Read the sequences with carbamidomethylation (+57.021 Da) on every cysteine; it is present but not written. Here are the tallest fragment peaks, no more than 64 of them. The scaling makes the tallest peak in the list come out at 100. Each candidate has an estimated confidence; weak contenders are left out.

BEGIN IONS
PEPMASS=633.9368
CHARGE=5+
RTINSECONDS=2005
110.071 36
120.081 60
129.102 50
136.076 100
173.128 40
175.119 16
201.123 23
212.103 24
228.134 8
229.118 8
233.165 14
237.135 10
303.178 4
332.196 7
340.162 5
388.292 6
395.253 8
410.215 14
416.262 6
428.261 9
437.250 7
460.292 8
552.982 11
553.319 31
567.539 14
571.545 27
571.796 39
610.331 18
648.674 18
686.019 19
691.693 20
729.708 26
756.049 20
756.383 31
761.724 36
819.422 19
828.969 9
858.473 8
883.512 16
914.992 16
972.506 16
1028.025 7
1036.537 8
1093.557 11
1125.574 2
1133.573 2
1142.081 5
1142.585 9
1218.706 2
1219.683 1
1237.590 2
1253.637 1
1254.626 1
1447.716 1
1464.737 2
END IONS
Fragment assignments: 175.119 -> y_1 +R; 303.178 -> y_2 +Q; 416.262 -> y_3 +I; 553.319 -> y_4 +H; 819.422 -> y_6 +HE; 410.215 -> y_6++; 828.969 -> y_13++; 552.982 -> y_13+++; 914.992 -> y_15++ +GD; 610.331 -> y_15+++; 972.506 -> y_16++ +D; 648.674 -> y_16+++; 1036.537 -> y_17++ +Q; 1093.557 -> y_18++ +N; 1142.081 -> y_19++ +P; 761.724 -> y_19+++; 883.512 -> b_7; 1028.025 -> y_17-NH3++; 1133.573 -> y_19-NH3++; 233.165 -> a_2; 201.123 -> int DI-CO; 212.103 -> int PN; 228.134 -> int QV; 229.118 -> int DI; 332.196 -> int LAF; 340.162 -> int PNQ; 460.292 -> int FKLA; 110.071 -> Imm-H; 120.081 -> Imm-F; 136.076 -> Imm-Y; 1142.585 -> y_19++ 13C
Candidate: IFKLAFYPNQDGDILRDQVLHEHIQR - 90%
PTMs: none
Formula: C144H221N41O40
Calculated mass: 3164.6520 Da
Share of listed intensity explained: 62%
Backbone bonds with an ion: 11 of 25
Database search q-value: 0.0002
Source protein: GTPase-activating protein and VPS9 domain-containing protein 1 (GAPVD1, Q14C86)
Location: 1325-1350
Species: Homo sapiens
Precursor neutral mass: 3164.648 Da
Order not shown by the fragments: I1-Y7, G12-D13, I14-L20, H21-E22

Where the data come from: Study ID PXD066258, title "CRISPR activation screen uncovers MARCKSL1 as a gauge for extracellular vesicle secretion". The biological source of the sample is Homo sapiens. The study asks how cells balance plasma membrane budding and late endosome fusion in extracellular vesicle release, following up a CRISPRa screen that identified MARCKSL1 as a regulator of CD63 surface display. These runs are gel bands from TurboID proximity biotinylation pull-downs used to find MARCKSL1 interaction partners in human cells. The proteins were cleaved with trypsin. Peptide fragmentation: HCD.